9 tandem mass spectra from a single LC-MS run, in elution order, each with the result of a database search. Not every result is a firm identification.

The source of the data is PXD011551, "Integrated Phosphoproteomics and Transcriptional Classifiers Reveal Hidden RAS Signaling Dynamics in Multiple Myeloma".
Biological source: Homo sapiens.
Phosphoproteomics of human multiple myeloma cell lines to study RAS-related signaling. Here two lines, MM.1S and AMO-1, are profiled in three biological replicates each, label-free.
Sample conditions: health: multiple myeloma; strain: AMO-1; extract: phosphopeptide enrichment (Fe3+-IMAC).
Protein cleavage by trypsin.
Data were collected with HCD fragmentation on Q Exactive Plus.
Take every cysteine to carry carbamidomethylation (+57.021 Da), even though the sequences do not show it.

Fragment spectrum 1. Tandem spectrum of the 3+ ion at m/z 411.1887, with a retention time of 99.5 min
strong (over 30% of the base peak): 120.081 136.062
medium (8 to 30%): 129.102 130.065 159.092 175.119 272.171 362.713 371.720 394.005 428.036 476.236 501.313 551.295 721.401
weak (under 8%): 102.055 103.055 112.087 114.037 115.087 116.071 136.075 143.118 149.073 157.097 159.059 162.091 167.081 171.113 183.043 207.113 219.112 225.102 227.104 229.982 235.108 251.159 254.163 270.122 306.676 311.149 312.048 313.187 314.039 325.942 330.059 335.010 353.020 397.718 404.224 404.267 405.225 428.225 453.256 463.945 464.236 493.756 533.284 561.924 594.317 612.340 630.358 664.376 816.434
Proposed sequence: FST[+79.9663]WEPTKR
Match probability: 0.65
Lower-ranked matches: FS[+79.9663]TWEPTKR (0.35)
Localization is not certain.
Ion assignments, assuming the first:
- imm(E), 102.055
- imm(R-NH3), 112.087
- imm(F), 120.081
- imm(W), 159.092
- y(1)+, 175.119
- a(2)+, 207.113
- b(2)+, 235.108
- y(4)++, 251.159
- y(5)-H2O++, 306.676
- y(3)+, 404.267
- y(8)-H3PO4++, 493.756
- y(4)+, 501.313
- y(5)-H2O+, 612.340
- y(5)+, 630.358
- y(6)+, 816.434

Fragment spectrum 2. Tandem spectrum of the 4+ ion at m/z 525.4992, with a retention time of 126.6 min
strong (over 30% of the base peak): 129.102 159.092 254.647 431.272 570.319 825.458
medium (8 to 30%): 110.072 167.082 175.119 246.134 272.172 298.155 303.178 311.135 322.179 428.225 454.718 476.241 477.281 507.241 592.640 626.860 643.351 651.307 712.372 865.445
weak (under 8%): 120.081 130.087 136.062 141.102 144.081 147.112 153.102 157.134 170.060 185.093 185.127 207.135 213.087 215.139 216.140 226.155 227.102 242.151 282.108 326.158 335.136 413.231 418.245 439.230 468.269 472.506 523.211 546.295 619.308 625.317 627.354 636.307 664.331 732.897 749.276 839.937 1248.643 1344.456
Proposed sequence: KPSGS[+79.9663]PDLWKLS[+79.9663]PDQRK
Match probability: 0.80
Lower-ranked matches: KPS[+79.9663]GSPDLWKLS[+79.9663]PDQRK (0.15)
Localization is not certain.
Ion assignments, assuming the first:
- y(1)-H2O+, 129.102
- y(1)-NH3+, 130.087
- y(1)+, 147.112
- imm(W), 159.092
- internal PS-H2O, 167.082
- internal PS, 185.093
- internal PD, 213.087
- y(3)++, 216.140
- b(2)+, 226.155
- y(5)++, 322.179
- b(7)-H3PO4++, 326.158
- y(7)-H3PO4++, 413.231
- y(3)+, 431.272
- b(5)-H3PO4+, 439.230
- y(8)-H3PO4++, 477.281
- y(4)+, 546.295
- y(9)-H3PO4++, 570.319
- y(9)++, 619.308
- y(10)-H3PO4++, 626.860
- b(11)-H2O++, 636.307
- y(5)+, 643.351
- b(7)-H3PO4+, 651.307
- y(6)-H3PO4+, 712.372
- y(12)-H3PO4++, 732.897
- y(7)-H3PO4+, 825.458

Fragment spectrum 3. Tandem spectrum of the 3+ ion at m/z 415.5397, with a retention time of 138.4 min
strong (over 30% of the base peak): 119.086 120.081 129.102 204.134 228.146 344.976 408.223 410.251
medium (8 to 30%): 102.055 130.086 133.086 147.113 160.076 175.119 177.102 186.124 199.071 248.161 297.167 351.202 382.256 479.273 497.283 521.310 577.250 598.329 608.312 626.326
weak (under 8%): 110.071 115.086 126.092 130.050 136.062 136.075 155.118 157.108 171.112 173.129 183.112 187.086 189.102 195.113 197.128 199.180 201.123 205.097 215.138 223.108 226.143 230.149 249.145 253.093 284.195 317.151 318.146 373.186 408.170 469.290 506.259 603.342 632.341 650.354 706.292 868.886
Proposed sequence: RAS[+79.9663]LSEIGFGK
Match probability: 0.98
Ion assignments:
- imm(E), 102.055
- imm(F), 120.081
- y(1)-H2O+, 129.102
- y(1)-NH3+, 130.086
- y(1)+, 147.113
- internal IG, 171.112
- internal LS-CO, 173.129
- internal GF-CO, 177.102
- internal LS-H2O, 183.112
- y(2)-H2O+, 186.124
- internal LS, 201.123
- y(2)+, 204.134
- internal GF, 205.097
- b(2)+, 228.146
- b(5)-H3PO4++, 249.145
- b(3)-H3PO4+, 297.167
- y(3)+, 351.202
- y(4)+, 408.223
- b(4)-H3PO4+, 410.251
- b(5)-H3PO4+, 497.283
- y(5)+, 521.310
- b(5)-H2O+, 577.250
- b(6)-H3PO4+, 626.326
- y(6)-H2O+, 632.341
- y(6)+, 650.354
- b(6)-H2O+, 706.292

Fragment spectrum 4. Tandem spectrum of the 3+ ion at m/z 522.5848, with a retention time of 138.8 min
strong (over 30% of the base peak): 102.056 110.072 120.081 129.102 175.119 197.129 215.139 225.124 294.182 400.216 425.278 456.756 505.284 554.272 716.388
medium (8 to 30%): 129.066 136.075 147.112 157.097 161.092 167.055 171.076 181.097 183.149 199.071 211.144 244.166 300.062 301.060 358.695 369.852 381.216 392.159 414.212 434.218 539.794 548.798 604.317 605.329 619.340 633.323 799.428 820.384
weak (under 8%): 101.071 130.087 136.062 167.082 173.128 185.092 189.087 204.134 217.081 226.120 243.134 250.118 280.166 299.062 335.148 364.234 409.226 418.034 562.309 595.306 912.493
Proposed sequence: ELESPLT[+79.9663]PGKVCR
Match probability: 0.99
Ion assignments:
- a(1)+, 102.056
- internal SP-CO, 157.097
- internal SP-H2O, 167.082
- y(1)+, 175.119
- internal PL-CO, 183.149
- internal SP, 185.092
- internal ES-CO, 189.087
- internal ES-H2O, 199.071
- internal PL, 211.144
- a(2)+, 215.139
- internal ES, 217.081
- b(2)-H2O+, 225.124
- b(2)+, 243.134
- y(2)+, 335.148
- y(6)++, 358.695
- internal PLT[+79.9663], 392.159
- y(7)-H3PO4++, 400.216
- y(3)+, 434.218
- y(8)-H3PO4++, 456.756
- y(9)-H3PO4++, 505.284
- y(10)-H3PO4++, 548.798
- y(9)++, 554.272
- y(4)+, 562.309
- y(5)+, 619.340
- y(6)+, 716.388
- y(7)-H3PO4+, 799.428

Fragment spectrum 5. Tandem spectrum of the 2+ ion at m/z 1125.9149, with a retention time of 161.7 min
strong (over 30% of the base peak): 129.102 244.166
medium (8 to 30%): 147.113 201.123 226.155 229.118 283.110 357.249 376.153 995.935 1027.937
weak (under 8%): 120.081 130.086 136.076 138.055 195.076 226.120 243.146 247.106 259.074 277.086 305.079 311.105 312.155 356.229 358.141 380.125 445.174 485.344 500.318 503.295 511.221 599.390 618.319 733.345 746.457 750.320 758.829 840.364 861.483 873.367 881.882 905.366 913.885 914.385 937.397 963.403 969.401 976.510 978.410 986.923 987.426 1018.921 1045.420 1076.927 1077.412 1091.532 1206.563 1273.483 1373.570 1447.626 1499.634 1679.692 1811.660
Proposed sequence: VEM[+15.9949]YS[+79.9663]GS[+79.9663]DDDDDFNKLPK
Match probability: 0.65
Lower-ranked matches: VEM[+15.9949]Y[+79.9663]SGS[+79.9663]DDDDDFNKLPK (0.20); VEM[+15.9949]Y[+79.9663]S[+79.9663]GSDDDDDFNKLPK (0.15)
Localization is not certain.
Ion assignments, assuming the first:
- imm(F), 120.081
- y(1)-H2O+, 129.102
- y(1)-NH3+, 130.086
- imm(Y), 136.076
- y(1)+, 147.113
- a(2)+, 201.123
- y(2)-H2O+, 226.155
- b(2)+, 229.118
- internal NK, 243.146
- y(2)+, 244.166
- internal EM[+15.9949]-H2O, 259.074
- internal EM[+15.9949], 277.086
- internal M[+15.9949]Y-CO, 283.110
- internal M[+15.9949]Y, 311.105
- b(3)-CH4SO+, 312.155
- internal NKL, 356.229
- y(3)+, 357.249
- b(3)-H2O+, 358.141
- b(3)+, 376.153
- y(4)+, 485.344
- internal FNKL, 503.295
- y(5)+, 599.390
- y(6)+, 746.457
- y(7)+, 861.483
- y(8)+, 976.510
- prec-H3PO4++, 1076.927
- y(9)+, 1091.532
- y(10)+, 1206.563
- y(13)-H3PO4+, 1447.626

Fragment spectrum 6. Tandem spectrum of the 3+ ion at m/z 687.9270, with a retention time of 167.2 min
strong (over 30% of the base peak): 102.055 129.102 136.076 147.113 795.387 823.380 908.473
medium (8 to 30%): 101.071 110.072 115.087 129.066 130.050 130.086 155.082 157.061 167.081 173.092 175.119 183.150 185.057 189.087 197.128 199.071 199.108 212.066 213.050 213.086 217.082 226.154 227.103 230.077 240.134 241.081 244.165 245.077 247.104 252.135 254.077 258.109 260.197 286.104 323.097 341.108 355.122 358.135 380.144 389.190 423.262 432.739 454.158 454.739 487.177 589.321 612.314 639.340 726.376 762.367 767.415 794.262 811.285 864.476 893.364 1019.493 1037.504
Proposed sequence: DNQESS[+79.9663]DAELS[+79.9663]SSEYIK
Match probability: 0.55
Lower-ranked matches: DNQES[+79.9663]SDAELS[+79.9663]SSEYIK (0.35)
Localization is not certain.
Ion assignments, assuming the first:
- imm(Q), 101.071
- imm(E), 102.055
- y(1)-H2O+, 129.102
- y(1)-NH3+, 130.086
- imm(Y), 136.076
- y(1)+, 147.113
- b(2)-H2O+, 212.066
- b(2)-NH3+, 213.050
- b(2)+, 230.077
- y(2)+, 260.197
- b(3)-NH3+, 341.108
- b(3)+, 358.135
- internal SEY, 380.144
- y(3)+, 423.262
- y(8)-H3PO4++, 454.739
- b(4)+, 487.177
- y(5)+, 639.340
- y(6)+, 726.376
- y(7)-H3PO4+, 795.387
- y(7)+, 893.364
- y(8)-H3PO4+, 908.473
- y(9)-H3PO4+, 1037.504

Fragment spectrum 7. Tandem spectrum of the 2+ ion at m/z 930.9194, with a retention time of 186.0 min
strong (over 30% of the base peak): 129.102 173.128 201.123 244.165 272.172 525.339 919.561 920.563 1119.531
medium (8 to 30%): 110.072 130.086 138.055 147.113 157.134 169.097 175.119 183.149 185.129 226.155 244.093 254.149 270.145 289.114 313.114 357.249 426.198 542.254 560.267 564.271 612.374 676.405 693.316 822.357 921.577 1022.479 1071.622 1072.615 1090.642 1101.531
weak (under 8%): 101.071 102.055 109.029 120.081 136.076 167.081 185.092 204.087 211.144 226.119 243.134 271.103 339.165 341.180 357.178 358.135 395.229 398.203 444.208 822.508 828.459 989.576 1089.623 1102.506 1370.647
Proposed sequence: TVSS[+79.9663]SSLPSLEEYEPR
Match probability: 0.30
Lower-ranked matches: TVSSS[+79.9663]SLPSLEEYEPR (0.25); TVS[+79.9663]SSSLPSLEEYEPR (0.25); TVSSSS[+79.9663]LPSLEEYEPR (0.15)
Localization is not certain.
Ion assignments, assuming the first:
- imm(E), 102.055
- imm(Y), 136.076
- a(2)+, 173.128
- y(1)+, 175.119
- b(2)+, 201.123
- b(3)-H2O+, 270.145
- y(2)+, 272.172
- b(4)-H3PO4+, 357.178
- b(5)-H3PO4+, 444.208
- y(9)++, 560.267
- y(4)+, 564.271
- y(5)+, 693.316
- y(6)+, 822.357
- y(8)+, 1022.479
- y(9)-H2O+, 1101.531
- y(9)-NH3+, 1102.506
- y(9)+, 1119.531

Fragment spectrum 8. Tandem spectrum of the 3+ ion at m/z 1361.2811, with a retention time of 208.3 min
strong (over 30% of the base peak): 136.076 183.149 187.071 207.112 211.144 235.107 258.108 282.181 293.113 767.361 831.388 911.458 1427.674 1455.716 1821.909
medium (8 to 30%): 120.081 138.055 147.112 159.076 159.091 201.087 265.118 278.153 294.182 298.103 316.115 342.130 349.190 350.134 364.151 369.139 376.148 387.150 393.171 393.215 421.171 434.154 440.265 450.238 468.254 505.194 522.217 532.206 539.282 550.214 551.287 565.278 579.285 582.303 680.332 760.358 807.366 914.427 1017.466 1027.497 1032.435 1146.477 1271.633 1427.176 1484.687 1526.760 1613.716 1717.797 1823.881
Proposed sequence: GEAYEPLAWNPEES[+79.9663]TGGPHSAPPTAPSPFLFSETTAMK
Match probability: 0.55
Lower-ranked matches: GEAYEPLAWNPEEST[+79.9663]GGPHSAPPTAPSPFLFSETTAMK (0.25); GEAYEPLAWNPEESTGGPHS[+79.9663]APPTAPSPFLFSETTAMK (0.15)
Localization is not certain.
Ion assignments, assuming the first:
- imm(F), 120.081
- imm(Y), 136.076
- y(1)+, 147.112
- a(2)+, 159.076
- imm(W), 159.091
- internal PL-CO, 183.149
- b(2)+, 187.071
- internal EA, 201.087
- internal AY-CO, 207.112
- internal PL, 211.144
- internal AY, 235.107
- b(3)+, 258.108
- internal YE-CO, 265.118
- y(2)+, 278.153
- internal PLA, 282.181
- internal YE, 293.113
- y(3)+, 349.190
- internal EAY, 364.151
- b(4)+, 421.171
- y(4)+, 450.238
- a(5)+, 522.217
- b(5)-H2O+, 532.206
- b(5)+, 550.214
- y(5)+, 551.287
- y(10)-NH3++, 579.285
- internal PLAWN, 582.303
- y(6)+, 680.332
- y(7)+, 767.361
- b(8)+, 831.388
- y(17)++, 911.458
- y(8)+, 914.427
- b(9)+, 1017.466
- y(11)+, 1271.633
- y(28)-H3PO4++, 1427.176
- y(28)-H3PO4++ iso1, 1427.674
- y(13)+, 1455.716
- y(14)+, 1526.760
- y(17)+, 1821.909

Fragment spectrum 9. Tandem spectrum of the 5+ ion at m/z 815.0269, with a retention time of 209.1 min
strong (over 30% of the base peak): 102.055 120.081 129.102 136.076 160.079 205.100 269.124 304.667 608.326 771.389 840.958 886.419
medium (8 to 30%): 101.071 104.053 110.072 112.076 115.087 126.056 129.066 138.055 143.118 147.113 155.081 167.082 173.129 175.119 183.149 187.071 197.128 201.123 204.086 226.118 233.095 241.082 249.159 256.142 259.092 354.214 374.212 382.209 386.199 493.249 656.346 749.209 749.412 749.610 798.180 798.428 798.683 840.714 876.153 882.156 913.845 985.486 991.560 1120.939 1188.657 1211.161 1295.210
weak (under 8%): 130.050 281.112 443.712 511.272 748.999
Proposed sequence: MTPGNLGIVFGPTLLRPRPTEATVSLSS[+79.9663]LVDYPHQAR
Match probability: 0.15
Lower-ranked matches: MTPGNLGIVFGPTLLRPRPTEATVSLS[+79.9663]SLVDYPHQAR (0.15); MTPGNLGIVFGPTLLRPRPTEATVS[+79.9663]LSSLVDYPHQAR (0.10); other (0.60)
Localization is not certain.
Ion assignments, assuming the first:
- imm(Q), 101.071
- imm(E), 102.055
- imm(M), 104.053
- imm(H), 110.072
- imm(F), 120.081
- imm(Y), 136.076
- internal PG, 155.081
- internal TV-CO, 173.129
- y(1)+, 175.119
- internal TV, 201.123
- a(2)+, 205.100
- b(2)+, 233.095
- y(4)++, 256.142
- internal PGN, 269.124
- y(5)++, 304.667
- y(3)+, 374.212
- internal PGNL, 382.209
- y(6)++, 386.199
- y(7)++, 443.712
- y(8)++, 493.249
- y(4)+, 511.272
- y(5)+, 608.326
- y(6)+, 771.389
- y(7)+, 886.419
- y(8)+, 985.486
- b(25)-NH3++, 1295.210